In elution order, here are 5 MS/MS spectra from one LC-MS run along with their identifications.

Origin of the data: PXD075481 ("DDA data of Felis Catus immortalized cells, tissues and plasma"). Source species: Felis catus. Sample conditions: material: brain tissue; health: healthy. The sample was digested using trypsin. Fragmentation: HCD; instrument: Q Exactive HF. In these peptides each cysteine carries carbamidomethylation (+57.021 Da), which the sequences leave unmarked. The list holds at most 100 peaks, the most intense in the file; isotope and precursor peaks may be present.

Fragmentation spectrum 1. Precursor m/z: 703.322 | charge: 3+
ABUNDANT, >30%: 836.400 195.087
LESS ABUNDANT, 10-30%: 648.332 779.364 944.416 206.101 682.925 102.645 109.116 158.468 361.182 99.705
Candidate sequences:
* GHFREESESNVGMSTVGER (prob. 90%)
Calculated mass: 2106.9389 Da
Assignments: b2 = 195.09 | y3 = 361.18 | y6 = 648.33 | y7 = 779.36 | y8 = 836.40

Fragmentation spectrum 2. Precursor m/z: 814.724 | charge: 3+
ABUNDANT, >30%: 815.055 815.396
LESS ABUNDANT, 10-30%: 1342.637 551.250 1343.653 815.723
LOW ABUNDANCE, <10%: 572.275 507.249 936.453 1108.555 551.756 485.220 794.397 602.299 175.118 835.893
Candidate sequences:
* RGVSGDREENSFSLNSSISSSAR (prob. 90%)
Calculated mass: 2441.1531 Da
Assignments: y1 = 175.12 | b9-NH3(2+) = 485.22 | y5 = 507.25 | b6 = 572.28 | y8 = 794.40 | y11 = 1108.56 | y13 = 1342.64

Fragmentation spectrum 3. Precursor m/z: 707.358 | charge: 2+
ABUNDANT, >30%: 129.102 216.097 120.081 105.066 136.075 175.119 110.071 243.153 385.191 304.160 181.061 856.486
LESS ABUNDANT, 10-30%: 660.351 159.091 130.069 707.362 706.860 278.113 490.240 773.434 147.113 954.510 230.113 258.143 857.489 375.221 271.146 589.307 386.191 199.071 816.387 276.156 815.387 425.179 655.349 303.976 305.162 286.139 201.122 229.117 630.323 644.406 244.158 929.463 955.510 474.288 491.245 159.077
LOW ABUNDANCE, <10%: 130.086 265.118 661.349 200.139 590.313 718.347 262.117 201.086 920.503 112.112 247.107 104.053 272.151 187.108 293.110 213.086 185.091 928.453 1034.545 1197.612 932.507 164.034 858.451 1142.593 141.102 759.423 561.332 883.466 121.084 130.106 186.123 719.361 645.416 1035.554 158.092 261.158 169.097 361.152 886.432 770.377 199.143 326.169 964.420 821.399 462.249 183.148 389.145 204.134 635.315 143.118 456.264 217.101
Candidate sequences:
* SAAMVALDGFIYR (prob. 99%)
Calculated mass: 1412.7122 Da
Assignments: M immonium = 104.05 | F immonium = 120.08 | F immonium M+1 = 121.08 | Y immonium = 136.08 | y1-NH3 = 158.09 | b2 = 159.08 | y1 = 175.12 | b3 = 230.11 | internal LDG = 286.14 | b4 = 361.15 | y5 = 655.35 | p(2+) = 707.36 | y6 = 770.38 | b9 = 816.39 | y7 = 883.47 | y8 = 954.51 | y8 M+1 = 955.51
Probable second peptide in the scan: SQYNFIADVVEK [z=2] - y1 = 147.11 | b2 = 216.10 | y2 = 276.16 | y3 = 375.22 | y4 = 474.29 | y6 = 660.35 | y7 = 773.43 | y8 = 920.50 | y9 = 1034.55 | y10 = 1197.61

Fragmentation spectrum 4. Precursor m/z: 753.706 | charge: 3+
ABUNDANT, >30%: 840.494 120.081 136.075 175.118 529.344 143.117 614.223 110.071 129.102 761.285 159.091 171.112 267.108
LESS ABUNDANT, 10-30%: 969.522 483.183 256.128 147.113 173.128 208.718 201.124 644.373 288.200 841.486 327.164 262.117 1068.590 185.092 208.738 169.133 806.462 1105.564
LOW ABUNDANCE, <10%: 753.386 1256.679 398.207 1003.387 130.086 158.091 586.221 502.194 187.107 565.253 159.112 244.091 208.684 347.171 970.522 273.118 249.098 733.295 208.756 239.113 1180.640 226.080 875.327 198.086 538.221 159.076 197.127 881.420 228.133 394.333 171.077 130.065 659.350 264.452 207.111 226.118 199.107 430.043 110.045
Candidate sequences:
* HETDMFNQSTVEPVDQLLR (prob. 90%)
Calculated mass: 2258.0637 Da
Assignments: H immonium = 110.07 | F immonium = 120.08 | y1-NH3 = 158.09 | internal PV-CO = 169.13 | internal TV-CO = 173.13 | y1 = 175.12 | internal PV = 197.13 | internal TV = 201.12 | a2 = 239.11 | internal DQ = 244.09 | b2-H2O = 249.10 | internal FN = 262.12 | b2 = 267.11 | y2 = 288.20 | b4 = 483.18 | b8(2+) = 502.19 | y4 = 529.34 | b5 = 614.22 | y5 = 644.37 | a6 = 733.30 | b6 = 761.29 | y7 = 840.49 | b7 = 875.33 | y8 = 969.52 | y8 M+1 = 970.52 | b8 = 1003.39 | y9 = 1068.59 | y11 = 1256.68

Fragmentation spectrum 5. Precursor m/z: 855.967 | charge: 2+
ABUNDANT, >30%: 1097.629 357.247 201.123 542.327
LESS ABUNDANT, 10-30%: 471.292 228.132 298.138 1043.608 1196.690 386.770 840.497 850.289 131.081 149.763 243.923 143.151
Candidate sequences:
* DLSAGAVSAVQGIANPIK (prob. 90%)
Calculated mass: 1709.9312 Da
Assignments: a2 = 201.12 | internal VQ = 228.13 | b3-H2O = 298.14 | y3 = 357.25 | y4 = 471.29 | y5 = 542.33 | y8 = 840.50 | y11 = 1097.63 | y12 = 1196.69